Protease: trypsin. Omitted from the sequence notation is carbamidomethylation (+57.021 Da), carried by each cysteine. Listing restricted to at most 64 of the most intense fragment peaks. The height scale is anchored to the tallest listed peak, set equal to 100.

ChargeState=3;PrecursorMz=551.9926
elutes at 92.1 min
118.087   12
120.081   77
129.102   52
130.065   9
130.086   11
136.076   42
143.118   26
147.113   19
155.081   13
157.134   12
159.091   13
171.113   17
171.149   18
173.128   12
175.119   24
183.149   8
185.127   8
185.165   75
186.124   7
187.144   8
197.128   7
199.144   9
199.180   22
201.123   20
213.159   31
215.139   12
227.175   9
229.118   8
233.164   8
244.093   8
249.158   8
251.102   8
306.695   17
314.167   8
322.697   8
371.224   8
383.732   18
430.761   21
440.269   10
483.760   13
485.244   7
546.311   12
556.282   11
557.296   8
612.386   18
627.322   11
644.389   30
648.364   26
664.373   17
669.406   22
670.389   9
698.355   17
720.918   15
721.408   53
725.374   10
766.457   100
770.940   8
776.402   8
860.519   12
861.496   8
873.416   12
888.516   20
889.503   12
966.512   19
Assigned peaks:
120.081: immonium F
143.118: internal-GL-CO
155.081: internal-PG
171.113: internal-GL
175.119: y1+
185.165: a2+
213.159: b2+
306.695: y6++
322.697: b5++
371.224: b6++
383.732: y8++
546.311: parent-NH3+++
612.386: y6+
644.389: b5+
669.406: y7+
721.408: y13++
766.457: y8+
770.940: y14++
860.519: a7+
888.516: b7+
Possible identities: {"LVFRQPFPGPGLGIR": "99%"}
Modified residues: none
Formula: C79H124N22O17
Monoisotopic mass: 1652.9515 Da
Error: +2.7 ppm
Bond coverage: 8 of 14
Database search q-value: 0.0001
Precursor neutral mass: 1652.956 Da